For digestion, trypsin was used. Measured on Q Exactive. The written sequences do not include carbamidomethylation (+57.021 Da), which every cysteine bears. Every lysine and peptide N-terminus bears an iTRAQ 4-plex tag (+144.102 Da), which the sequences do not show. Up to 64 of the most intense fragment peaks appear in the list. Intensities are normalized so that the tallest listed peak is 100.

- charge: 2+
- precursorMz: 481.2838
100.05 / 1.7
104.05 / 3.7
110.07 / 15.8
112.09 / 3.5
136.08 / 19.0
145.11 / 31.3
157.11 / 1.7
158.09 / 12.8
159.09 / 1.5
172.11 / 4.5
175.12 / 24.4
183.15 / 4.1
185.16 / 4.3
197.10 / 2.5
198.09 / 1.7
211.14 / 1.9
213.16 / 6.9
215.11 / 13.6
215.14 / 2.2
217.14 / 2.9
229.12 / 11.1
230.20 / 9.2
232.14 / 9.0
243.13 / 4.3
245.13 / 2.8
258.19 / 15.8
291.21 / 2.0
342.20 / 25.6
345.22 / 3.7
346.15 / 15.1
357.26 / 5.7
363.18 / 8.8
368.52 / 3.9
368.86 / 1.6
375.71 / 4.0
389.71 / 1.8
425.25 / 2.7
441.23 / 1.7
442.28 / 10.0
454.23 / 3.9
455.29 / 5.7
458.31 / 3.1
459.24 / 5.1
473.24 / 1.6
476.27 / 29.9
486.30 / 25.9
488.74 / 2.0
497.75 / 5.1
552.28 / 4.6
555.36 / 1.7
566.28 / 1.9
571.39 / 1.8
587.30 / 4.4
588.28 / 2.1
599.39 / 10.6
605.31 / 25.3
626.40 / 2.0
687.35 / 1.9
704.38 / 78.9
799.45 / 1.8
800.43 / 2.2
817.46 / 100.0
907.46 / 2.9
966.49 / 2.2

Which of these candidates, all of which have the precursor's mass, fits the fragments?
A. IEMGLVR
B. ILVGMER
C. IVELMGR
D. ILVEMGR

Choice C (IVELMGR). Looking at matched b and y ions, we get 3 for A, 3 for B, 10 for C and 6 for D.

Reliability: confident, 99%
Fragment ions: [(104.05, "immonium M"), (112.09, "immonium R-NH3"), (145.11, "tag ion"), (157.11, "y1-H2O+"), (158.09, "y1-NH3+"), (175.12, "y1+"), (215.11, "y2-NH3+"), (215.14, "internal EL-CO"), (217.14, "internal LM-CO"), (229.12, "internal VE"), (230.20, "a1+"), (232.14, "y2+"), (243.13, "internal EL"), (245.13, "internal LM"), (258.19, "b1+"), (342.20, "internal VEL"), (346.15, "y3-NH3+"), (357.26, "b2+"), (363.18, "y3+"), (458.31, "a3+"), (459.24, "y4-NH3+"), (473.24, "internal VELM"), (476.27, "y4+"), (486.30, "b3+"), (571.39, "a4+"), (587.30, "y5-H2O+"), (588.28, "y5-NH3+"), (599.39, "b4+"), (605.31, "y5+"), (687.35, "y6-NH3+"), (704.38, "y6+")]